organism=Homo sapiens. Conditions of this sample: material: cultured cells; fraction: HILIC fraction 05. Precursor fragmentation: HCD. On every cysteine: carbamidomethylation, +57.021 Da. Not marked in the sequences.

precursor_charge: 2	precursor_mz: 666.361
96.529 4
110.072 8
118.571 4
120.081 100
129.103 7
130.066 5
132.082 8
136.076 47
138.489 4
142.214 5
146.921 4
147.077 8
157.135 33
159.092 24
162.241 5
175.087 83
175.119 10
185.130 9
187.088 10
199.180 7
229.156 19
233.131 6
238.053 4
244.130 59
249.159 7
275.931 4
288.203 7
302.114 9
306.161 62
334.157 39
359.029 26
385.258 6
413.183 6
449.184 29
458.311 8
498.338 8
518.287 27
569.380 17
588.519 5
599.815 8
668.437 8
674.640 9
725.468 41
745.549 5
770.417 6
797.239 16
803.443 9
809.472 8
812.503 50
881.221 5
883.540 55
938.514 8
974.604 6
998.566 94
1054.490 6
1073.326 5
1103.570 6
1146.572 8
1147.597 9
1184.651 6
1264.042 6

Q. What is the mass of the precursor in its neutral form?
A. It is 1330.707 Da, since (m/z − 1.00728) × 2 gives that value.

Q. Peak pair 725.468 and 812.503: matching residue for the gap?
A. gap=87.035; residue=serine (S); residue mass=87.032

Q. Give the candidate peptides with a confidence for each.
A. FWDASGVALRPL (0.99)

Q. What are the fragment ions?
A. 229.156 = y2; 385.258 = y3; 498.338 = y4; 569.380 = y5; 725.468 = y7; 812.503 = y8; 883.540 = y9; 998.566 = y10; 1184.651 = y11; 334.157 = b2; 449.184 = b3; 1103.570 = b10; 306.161 = a2; 157.135 = internal AL-CO; 185.130 = internal AL; 244.130 = internal SGV; 302.114 = internal WD; 120.081 = Imm-F; 159.092 = Imm-W

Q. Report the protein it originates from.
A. Lethal(2) giant larvae protein homolog 1 (LLGL1, Q15334), residues 459 to 470.

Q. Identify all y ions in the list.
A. y2, y3, y4, y5, y7, y8, y9, y10 and y11.